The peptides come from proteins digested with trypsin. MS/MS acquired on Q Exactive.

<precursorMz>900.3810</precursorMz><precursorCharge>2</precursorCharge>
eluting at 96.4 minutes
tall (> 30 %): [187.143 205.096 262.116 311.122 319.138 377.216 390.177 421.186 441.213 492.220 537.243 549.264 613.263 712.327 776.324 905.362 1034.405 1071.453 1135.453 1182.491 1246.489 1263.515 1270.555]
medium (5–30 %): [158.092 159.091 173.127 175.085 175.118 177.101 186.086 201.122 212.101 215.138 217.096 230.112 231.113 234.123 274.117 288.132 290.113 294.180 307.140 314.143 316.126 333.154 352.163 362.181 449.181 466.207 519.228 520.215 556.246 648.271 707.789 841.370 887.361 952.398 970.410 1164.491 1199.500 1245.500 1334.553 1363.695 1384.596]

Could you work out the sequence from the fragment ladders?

Precursor (2+) at m/z 900.3810: neutral mass 1798.747 Da.

y series, C-terminal residue first, counted from water plus a proton (19.018):
y2 294.180: +275.162 = a gap that could be F + K
y3 441.213: +147.033 = M(+15.99)
y4 556.246: +115.033 = D
y5 613.263: +57.017 = G
y6 776.324: +163.061 = Y
y7 905.362: +129.038 = E
y8 1034.405: +129.043 = E
y9 1135.453: +101.048 = T
y10 1263.515: +128.062 = Q
y11 1334.553: +71.038 = A
MH+ minus the last y ion: 465.20 = residues not identified by this step

b ions, from the N-terminus, starting at a proton (1.007):
b2 205.096: +204.089 = a gap that could be F + G
b3 352.163: +147.067 = F
b4 466.207: +114.044 = N
b5 537.243: +71.036 = A

From these steps alone: {204.089}FNAQTEEYGDM[+15.9949]{275.162}.

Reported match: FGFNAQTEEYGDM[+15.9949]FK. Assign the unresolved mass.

Gap 204.089 -> FG (204.090)
Gap 275.162 -> FK (275.163)
Whole peptide: calculated 1798.751 Da, measured 1798.747.

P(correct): 99%
Peaks accounted for: int(NA-CO) = 158.092; a2 = 177.101; int(NA) = 186.086; b2 = 205.096; int(QT-H2O) = 212.101; int(QT) = 230.112; int(FN-CO) = 234.123; int(FN) = 262.116; y2 = 294.180; int(NAQ) = 314.143; int(GFN) = 319.138; int(FNA) = 333.154; b3 = 352.163; y3-CH4SO = 377.216; int(GFNA) = 390.177; y3 = 441.213; b4-NH3 = 449.181; b4 = 466.207; b5-H2O = 519.228; b5-NH3 = 520.215; b5 = 537.243; y5-CH4SO = 549.264; y4 = 556.246; y5 = 613.263; b6-NH3 = 648.271; y6-CH4SO = 712.327; y6 = 776.324; y7-CH4SO = 841.370; y7-H2O = 887.361; y7 = 905.362; y8-CH4SO = 970.410; y8 = 1034.405; y9-CH4SO = 1071.453; y9 = 1135.453; y10-H2O = 1245.500; y10-NH3 = 1246.489; y10 = 1263.515; y11-CH4SO = 1270.555; y11 = 1334.553; y12-CH4SO = 1384.596